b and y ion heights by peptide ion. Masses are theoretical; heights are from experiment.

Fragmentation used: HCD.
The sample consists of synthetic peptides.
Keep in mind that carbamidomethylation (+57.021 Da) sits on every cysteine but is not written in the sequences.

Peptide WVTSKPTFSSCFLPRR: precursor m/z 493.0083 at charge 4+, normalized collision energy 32
175.1190,8.7 y1
271.1821,1.2 y4²⁺
286.1550,3.0 b2
428.2728,2.7 y3
456.5678,7.2 y11³⁺
468.2476,2.6 y7²⁺
499.2661,6.8 y12³⁺
511.7636,8.0 y8²⁺
528.2768,3.7 y13³⁺
561.9594,11.9 y14³⁺
585.2979,15.1 y9²⁺
594.9822,13.5 y15³⁺
602.3297,2.0 b5
635.8217,15.1 y10²⁺
684.3481,100.0 y11²⁺
748.3956,5.4 y12²⁺
791.9116,8.1 y13²⁺
842.4354,2.3 y14²⁺

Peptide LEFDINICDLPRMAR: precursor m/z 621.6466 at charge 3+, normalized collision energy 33
175.1190,8.7 y1
243.1339,35.1 b2
246.1561,0.5 y2
315.6789,0.7 y5²⁺
372.2209,31.8 y6²⁺
377.1966,2.8 y3
390.2024,0.8 b3
429.7343,2.1 y7²⁺
505.2293,3.4 b4
509.7497,9.2 y8²⁺
566.2917,11.5 y9²⁺
623.3132,41.7 y10²⁺
630.3504,3.8 y5
679.8552,58.7 y11²⁺
732.3563,0.5 b6
737.3687,39.6 y12²⁺
743.4345,13.4 y6
810.9029,100.0 y13²⁺
875.4242,23.2 y14²⁺
1018.4921,2.1 y8

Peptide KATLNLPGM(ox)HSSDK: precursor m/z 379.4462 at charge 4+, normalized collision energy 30
147.1128,64.2 y1
200.1394,43.9 b2
262.1397,13.0 y2
287.1350,4.3 y5²⁺
292.1290,10.1 y8³⁺
301.1870,20.1 b3
349.1718,14.4 y3
360.6527,4.5 y6²⁺
389.1634,16.8 y7²⁺
414.2711,21.0 b4
436.2038,27.0 y4
437.6898,100.0 y8²⁺
528.3140,37.0 b5
573.2627,22.6 y5
777.3196,25.2 y7

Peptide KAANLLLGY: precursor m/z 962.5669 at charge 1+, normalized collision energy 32
182.0812,4.5 y1
271.1765,17.4 b3
352.1867,5.2 y3
385.2194,17.1 b4
498.3035,58.3 b5
611.3875,100.0 b6
724.4716,67.0 b7
781.4930,22.7 b8

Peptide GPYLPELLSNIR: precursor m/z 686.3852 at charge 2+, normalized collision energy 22
155.0815,3.7 b2
175.1190,1.0 y1
288.2030,0.8 y2
318.1448,34.2 b3
402.2459,1.8 y3
431.2289,41.4 b4
471.2744,8.4 y8²⁺
489.2780,6.8 y4
527.8164,5.2 y9²⁺
602.3621,4.4 y5
609.3481,0.9 y10²⁺
657.3243,1.2 b6
657.8745,0.8 y11²⁺
715.4461,2.6 y6
770.4083,2.6 b7
844.4887,2.3 y7
883.4924,3.2 b8
941.5414,100.0 y8
970.5244,0.9 b9
1054.6255,5.3 y9
1084.5674,0.3 b10
1197.6514,0.4 b11
1217.6888,2.2 y10

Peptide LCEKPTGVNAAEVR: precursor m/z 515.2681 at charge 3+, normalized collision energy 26
175.1190,13.4 y1
273.1557,7.4 y5²⁺
274.1220,40.4 b2
274.1874,29.1 y2
330.1772,25.0 y6²⁺
393.6944,7.1 b7²⁺
403.2299,35.5 y3
443.2286,23.6 b8²⁺
458.7460,5.3 y9²⁺
474.2671,89.4 y4
500.2500,50.2 b9²⁺
507.2724,32.9 y10²⁺
535.7686,22.0 b10²⁺
545.3042,63.3 y5
571.3198,18.6 y11²⁺
628.3123,7.1 b5
635.8411,73.8 y12²⁺
659.3471,100.0 y6
715.8564,90.3 y13²⁺
786.3815,25.6 b7
885.4499,33.3 b8
1013.5374,11.8 y10

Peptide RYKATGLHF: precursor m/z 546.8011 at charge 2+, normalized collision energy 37
166.0863,68.3 y1
303.1452,99.7 y2
320.1717,8.2 b2
464.2616,73.6 b8²⁺
620.3515,7.9 b5
645.3355,6.4 y6
677.3729,44.0 b6
773.4304,15.3 y7
790.4570,100.0 b7

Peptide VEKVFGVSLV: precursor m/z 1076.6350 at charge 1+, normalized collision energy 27
318.2024,2.3 y3
357.2133,12.5 b3
456.2816,28.5 b4
603.3501,39.2 b5
621.3607,31.1 y6
660.3715,28.3 b6
720.4291,7.3 y7
759.4399,100.0 b7
846.4720,34.5 b8
848.5240,12.2 y8
959.5560,70.0 b9
977.5666,5.9 y9

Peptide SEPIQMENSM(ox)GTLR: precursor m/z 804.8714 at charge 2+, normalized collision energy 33
175.1190,31.4 y1
217.0819,38.9 b2
288.2030,12.8 y2
314.1347,34.8 b3
389.2507,3.5 y3
397.6949,2.7 y7²⁺
427.2187,8.1 b4
446.2722,28.4 y4
555.2773,4.7 b5
591.7657,16.0 y10²⁺
593.3076,12.8 y5
648.3077,7.9 y11²⁺
680.3396,23.2 y6
686.3178,3.6 b6
696.8341,76.6 y12²⁺
761.3554,2.3 y13²⁺
794.3825,43.0 y7
923.4251,62.0 y8
1054.4656,100.0 y9
1182.5242,97.0 y10
1295.6083,15.4 y11
1392.6610,12.4 y12

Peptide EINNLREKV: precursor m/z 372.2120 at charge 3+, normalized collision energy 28
118.0863,21.4 y1
243.1339,1.1 b2
246.1812,6.9 y2
266.1661,6.9 y4²⁺
322.7081,23.0 y5²⁺
375.2238,2.9 y3
379.7296,41.6 y6²⁺
436.7511,100.0 y7²⁺
493.2931,6.5 y8²⁺
499.2749,6.9 b8²⁺
531.3250,17.1 y4
644.4090,19.6 y5
740.4050,1.6 b6
758.4519,13.4 y6
872.4948,2.5 y7

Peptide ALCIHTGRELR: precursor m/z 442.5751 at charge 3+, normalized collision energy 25
175.1190,1.8 y1
185.1284,5.9 b2
288.2030,1.2 y2
315.6877,0.9 y5²⁺
345.1591,3.7 b3
366.2116,3.7 y6²⁺
434.7410,14.6 y7²⁺
491.2831,22.3 y8²⁺
571.2984,100.0 y9²⁺
595.3021,0.9 b5
627.8404,6.6 y10²⁺